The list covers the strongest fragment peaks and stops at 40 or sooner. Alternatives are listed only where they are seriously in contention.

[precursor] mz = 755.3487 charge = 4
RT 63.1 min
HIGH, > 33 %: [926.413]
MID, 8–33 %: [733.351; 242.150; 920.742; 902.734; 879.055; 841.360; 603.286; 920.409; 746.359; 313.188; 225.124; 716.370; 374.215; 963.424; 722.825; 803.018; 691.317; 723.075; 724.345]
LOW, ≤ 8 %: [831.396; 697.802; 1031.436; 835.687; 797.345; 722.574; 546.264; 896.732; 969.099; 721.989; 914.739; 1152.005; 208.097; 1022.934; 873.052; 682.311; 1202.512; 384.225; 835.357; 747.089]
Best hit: LQAALDNEAGGRPAMEPGNGSLDLGGDAAGR with a calcium ion in place of two protons (+37.947 Da) (unlocalised) - 40%
Precursor neutral mass: 3017.366 Da
Peaks accounted for: 374.22 = y4, 546.26 = y6 +GD, 603.29 = y7 +G, 716.37 = y8 +L, 831.40 = y9 +D, 721.99 = y23 3+, 803.02 = y25 3+ +NE, 841.36 = y26 3+ +D, 879.06 = y27 3+ +L, 902.73 = y28 3+ +A, 926.41 = y29 3+ +A, 969.10 = y30 3+ +Q, 242.15 = b2 +LQ, 313.19 = b3 +A, 384.23 = b4 +A, 1152.01 = b23 2+, 225.12 = b2-NH3

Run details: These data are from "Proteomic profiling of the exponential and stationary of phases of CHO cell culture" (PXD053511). Source organism: Cricetulus griseus. Conditions of this sample: strain: CHO-K1GS (non-antibody producing); material: cell pellet; medium: CD FortiCHO with 4 mM L-glutamine; treatment: cycloheximide before harvest; dose: 100 µg/ml for 5 min; time: 96 h (exponential phase). Enzymatic digestion was performed using trypsin. Instrument: Orbitrap Eclipse; fragmentation: HCD.